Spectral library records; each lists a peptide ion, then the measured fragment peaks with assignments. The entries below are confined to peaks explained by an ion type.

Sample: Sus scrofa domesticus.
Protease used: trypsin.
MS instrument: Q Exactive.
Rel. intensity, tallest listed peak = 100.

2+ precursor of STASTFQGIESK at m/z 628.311
(101.072; 17) "Imm-Q";(102.055; 14) "Imm-E";(120.081; 50) "Imm-F";(129.102; 100) "y1-H2O";(130.086; 16) "y1-NH3"
(147.113; 26) "y1";(161.092; 34) "a2";(171.076; 76) "b2-H2O";(189.087; 31) "b2";(234.145; 27) "y2"
(242.113; 44) "b3-H2O";(345.178; 20) "y3-H2O";(363.187; 13) "y3";(533.298; 35) "y5";(644.321; 13) "y6-NH3"
(661.345; 14) "y6";(808.426; 19) "y7";(909.473; 19) "y8";(996.500; 20) "y9";(1067.530; 17) "y10"
Assignment confidence: high, 99%